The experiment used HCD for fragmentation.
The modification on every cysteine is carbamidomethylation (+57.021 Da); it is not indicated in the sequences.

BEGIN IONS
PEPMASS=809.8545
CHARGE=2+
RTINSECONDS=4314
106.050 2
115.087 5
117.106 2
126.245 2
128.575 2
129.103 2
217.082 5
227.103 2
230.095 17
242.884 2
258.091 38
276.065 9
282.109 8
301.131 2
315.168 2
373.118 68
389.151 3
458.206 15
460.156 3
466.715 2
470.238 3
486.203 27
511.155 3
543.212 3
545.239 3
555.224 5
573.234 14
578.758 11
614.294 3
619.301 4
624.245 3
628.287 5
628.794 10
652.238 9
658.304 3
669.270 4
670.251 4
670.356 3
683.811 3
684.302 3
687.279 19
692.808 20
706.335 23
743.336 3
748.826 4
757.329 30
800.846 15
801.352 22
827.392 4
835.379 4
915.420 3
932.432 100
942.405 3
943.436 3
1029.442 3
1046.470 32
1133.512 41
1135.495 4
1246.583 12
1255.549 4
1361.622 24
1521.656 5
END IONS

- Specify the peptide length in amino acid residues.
  14 residues long.

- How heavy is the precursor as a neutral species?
  Result 1617.694 Da; calc: (m/z − 1.00728) × 2.

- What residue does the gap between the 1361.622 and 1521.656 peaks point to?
  A residue mass of 160.031, that of cysteine (C) with carbamidomethylation, matches the observed gap of 160.034.

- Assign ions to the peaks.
  106.050 [y(1) +S]; 619.301 [y(5)]; 706.335 [y(6) +S]; 835.379 [y(7) +E]; 932.432 [y(8) +P]; 466.715 [y(8)++]; 1046.470 [y(9) +N]; 1133.512 [y(10) +S]; 1246.583 [y(11) +L]; 1361.622 [y(12) +D]; 1521.656 [y(13) +C]; 258.091 [b(2) +PC]; 373.118 [b(3) +D]; 486.203 [b(4) +L]; 573.234 [b(5) +S]; 687.279 [b(6) +N]; 578.758 [b(10)++]; 1255.549 [b(11) +V]; 628.287 [b(11)++]; 692.808 [b(12)++ +E]; 757.329 [b(13)++ +E]; 217.082 [y(2)-H2O]; 915.420 [y(8)-NH3]; 458.206 [y(8)-NH3++]; 1029.442 [y(9)-NH3]; 555.224 [b(5)-H2O]; 669.270 [b(6)-H2O]; 670.251 [b(6)-NH3]; 683.811 [b(12)-H2O++]; 684.302 [b(12)-NH3++]; 748.826 [b(13)-NH3++]; 230.095 [a(2)]; 545.239 [a(5)]; 800.846 [prec-H2O++]; 801.352 [prec-NH3++]; 227.103 [int. PE]; 276.065 [int. CD]; 315.168 [int. LSN]; 389.151 [int. CDL]; 470.238 [int. PESR]

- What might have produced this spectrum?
  PCDLSNPESRVEES
Estimated confidence: very strong